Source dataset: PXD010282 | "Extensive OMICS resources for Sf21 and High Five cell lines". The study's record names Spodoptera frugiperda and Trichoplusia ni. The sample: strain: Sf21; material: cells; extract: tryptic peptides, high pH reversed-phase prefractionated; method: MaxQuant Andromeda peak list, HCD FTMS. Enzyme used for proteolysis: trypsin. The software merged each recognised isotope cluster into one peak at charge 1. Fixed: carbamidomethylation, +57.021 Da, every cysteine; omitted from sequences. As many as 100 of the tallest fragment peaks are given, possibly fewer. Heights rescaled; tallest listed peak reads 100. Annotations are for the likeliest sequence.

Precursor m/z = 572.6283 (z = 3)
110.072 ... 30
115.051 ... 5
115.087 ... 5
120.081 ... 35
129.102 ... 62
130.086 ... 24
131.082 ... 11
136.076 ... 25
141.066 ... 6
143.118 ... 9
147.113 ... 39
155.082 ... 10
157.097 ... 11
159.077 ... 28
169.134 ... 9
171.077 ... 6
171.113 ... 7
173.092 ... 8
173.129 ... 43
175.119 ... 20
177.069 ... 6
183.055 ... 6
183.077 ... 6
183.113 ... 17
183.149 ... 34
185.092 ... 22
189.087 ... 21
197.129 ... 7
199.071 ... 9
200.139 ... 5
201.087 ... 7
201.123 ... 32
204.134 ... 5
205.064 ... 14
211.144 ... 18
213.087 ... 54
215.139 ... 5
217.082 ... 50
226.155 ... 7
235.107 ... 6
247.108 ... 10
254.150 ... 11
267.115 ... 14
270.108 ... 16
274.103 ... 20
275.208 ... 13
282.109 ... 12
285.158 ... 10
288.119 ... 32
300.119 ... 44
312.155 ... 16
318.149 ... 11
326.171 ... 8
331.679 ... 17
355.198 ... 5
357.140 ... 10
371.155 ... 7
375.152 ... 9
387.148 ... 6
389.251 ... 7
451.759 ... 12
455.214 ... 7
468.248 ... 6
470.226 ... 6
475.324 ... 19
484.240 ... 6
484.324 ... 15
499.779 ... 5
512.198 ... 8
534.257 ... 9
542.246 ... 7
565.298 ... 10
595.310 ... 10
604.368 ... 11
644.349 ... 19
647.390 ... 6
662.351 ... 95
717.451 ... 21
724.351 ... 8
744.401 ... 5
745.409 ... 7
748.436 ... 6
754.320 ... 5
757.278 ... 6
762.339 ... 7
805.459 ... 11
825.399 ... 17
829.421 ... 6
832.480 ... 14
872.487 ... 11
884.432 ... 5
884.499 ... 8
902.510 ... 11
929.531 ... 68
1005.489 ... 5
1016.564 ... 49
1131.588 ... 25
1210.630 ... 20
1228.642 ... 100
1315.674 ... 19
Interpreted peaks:
- 147.113: y1 +K
- 275.208: y2 +K
- 475.324: y4 +SL
- 604.368: y5 +E
- 717.451: y6 +L
- 832.480: y7 +D
- 929.531: y8 +P
- 1016.564: y9 +S
- 1131.588: y10 +D
- 1228.642: y11 +P
- 1315.674: y12 +S
- 201.123: b2 +IS
- 129.102: y1-H2O
- 130.086: y1-NH3
- 499.779: y9-H2O++
- 1210.630: y11-H2O
- 183.113: b2-H2O
- 312.155: b3-H2O
- 470.226: b5-H2O
- 173.129: a2
- 270.108: int SEA-H2O
- 282.109: int SPD-H2O
- 288.119: int SEA
- 300.119: int SPD
- 326.171: int PDL
- 371.155: int ASPD
- 375.152: int SEAS
- 387.148: int SPDS
- 455.214: int PDLE
- 512.198: int PDSPD
- 542.246: int PDLES
Peptide matches: {"ISEASPDSPDLESLKK": 0.99}
Mods: none | Theoretical neutral mass: 1714.8625 Da | Error: +0.3 ppm | Matched intensity: 45% | Backbone bonds with an ion: 12 of 15 | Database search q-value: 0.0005 | Measured neutral mass: 1714.863 Da | Residues the ladder does not order: I1-S2, E3-A4, S13-L14